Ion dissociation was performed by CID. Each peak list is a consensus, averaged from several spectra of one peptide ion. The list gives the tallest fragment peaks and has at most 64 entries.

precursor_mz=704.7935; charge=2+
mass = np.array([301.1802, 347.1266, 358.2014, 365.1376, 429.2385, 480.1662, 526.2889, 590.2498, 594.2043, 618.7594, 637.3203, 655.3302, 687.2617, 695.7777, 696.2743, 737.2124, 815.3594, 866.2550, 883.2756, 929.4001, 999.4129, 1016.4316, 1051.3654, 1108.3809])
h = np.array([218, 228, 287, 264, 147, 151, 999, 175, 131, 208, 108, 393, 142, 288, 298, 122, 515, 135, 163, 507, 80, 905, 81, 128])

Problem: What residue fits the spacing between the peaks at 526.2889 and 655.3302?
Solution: Measured gap 129.0413 versus residue mass 129.0426: a match to glutamate (E).

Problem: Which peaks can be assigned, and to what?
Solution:
| m/z | ion |
|---|---|
| 301.1802 | y3 |
| 347.1266 | int. YSN-18 |
| 358.2014 | y4 |
| 365.1376 | int. YSN |
| 429.2385 | y5 |
| 480.1662 | b5 |
| 526.2889 | y6 |
| 590.2498 | y11^2 |
| 594.2043 | b6 |
| 618.7594 | y12^2 |
| 637.3203 | y7-18 |
| 655.3302 | y7 |
| 695.7777 | parent-18^2 |
| 696.2743 | parent-17^2 |
| 737.2124 | b7-17 |
| 815.3594 | y8 |
| 866.2550 | b8-17 |
| 883.2756 | b8 |
| 929.4001 | y9 |
| 999.4129 | y10-17 |
| 1016.4316 | y10 |
| 1051.3654 | b10 |
| 1108.3809 | b11 |

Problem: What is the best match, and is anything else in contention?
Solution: GDGYSNC[+57.0215]EPAGPGK (99%)

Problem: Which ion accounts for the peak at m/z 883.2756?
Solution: The ion b8 accounts for m/z 883.2756: the first 8 residues (GDGYSNCE), charge 1+.